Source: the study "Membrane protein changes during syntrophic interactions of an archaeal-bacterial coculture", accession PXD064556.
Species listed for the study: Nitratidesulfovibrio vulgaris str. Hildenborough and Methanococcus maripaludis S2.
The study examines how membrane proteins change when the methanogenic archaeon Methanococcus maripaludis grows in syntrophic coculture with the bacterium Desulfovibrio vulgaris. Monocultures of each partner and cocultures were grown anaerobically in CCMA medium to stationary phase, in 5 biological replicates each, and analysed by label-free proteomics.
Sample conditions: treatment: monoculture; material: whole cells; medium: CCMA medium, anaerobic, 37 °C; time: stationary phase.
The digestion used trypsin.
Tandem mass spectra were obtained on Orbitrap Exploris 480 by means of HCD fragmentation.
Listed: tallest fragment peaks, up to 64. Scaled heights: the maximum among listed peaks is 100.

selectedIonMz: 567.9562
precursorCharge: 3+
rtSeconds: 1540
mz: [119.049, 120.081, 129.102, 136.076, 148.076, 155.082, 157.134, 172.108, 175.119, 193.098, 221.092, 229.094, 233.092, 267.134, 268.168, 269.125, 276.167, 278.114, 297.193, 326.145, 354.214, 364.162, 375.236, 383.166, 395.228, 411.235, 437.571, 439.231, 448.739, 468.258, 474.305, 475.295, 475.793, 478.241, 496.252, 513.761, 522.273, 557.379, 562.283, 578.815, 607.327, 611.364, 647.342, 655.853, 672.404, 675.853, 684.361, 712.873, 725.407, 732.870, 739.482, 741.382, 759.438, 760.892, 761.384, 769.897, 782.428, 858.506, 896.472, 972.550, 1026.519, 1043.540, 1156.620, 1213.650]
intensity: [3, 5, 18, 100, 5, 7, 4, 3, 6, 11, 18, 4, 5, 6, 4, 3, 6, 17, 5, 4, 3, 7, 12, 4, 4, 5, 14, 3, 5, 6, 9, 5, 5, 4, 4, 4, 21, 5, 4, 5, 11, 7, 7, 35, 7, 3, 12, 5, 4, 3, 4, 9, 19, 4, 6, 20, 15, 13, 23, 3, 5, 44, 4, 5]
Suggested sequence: YGGGGPGIFNGNHVVTR
Estimated confidence: 0.99
Modifications: none; Calculated monoisotopic mass: 1700.8383 Da; Matched intensity: 73%; Cleavages seen: 16 of 16; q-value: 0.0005; Protein's organism: Methanococcus maripaludis; Measured neutral mass: 1700.847 Da; Termini: one end was not made by the enzyme
Marked peaks:
120.081  imm F
136.076  imm Y
155.082  GP internal
175.119  y1
193.098  a2
221.092  b2
229.094  GGGG internal
268.168  PGI internal
269.125  GGGP internal
276.167  y2
278.114  b3
375.236  y3
448.739  y8(2+)
474.305  y4
513.761  y9-NH3(2+)
522.273  y9(2+)
562.283  precursor-NH3(3+)
578.815  y10(2+)
607.327  y11(2+)
611.364  y5
647.342  y12-NH3(2+)
655.853  y12(2+)
675.853  y13-NH3(2+)
684.361  y13(2+)
712.873  y14(2+)
725.407  y6
732.870  y15-NH3(2+)
741.382  y15(2+)
760.892  y16-H2O(2+)
761.384  y16-NH3(2+)
769.897  y16(2+)
782.428  y7
896.472  y8
1026.519  y9-NH3
1043.540  y9
1156.620  y10
1213.650  y11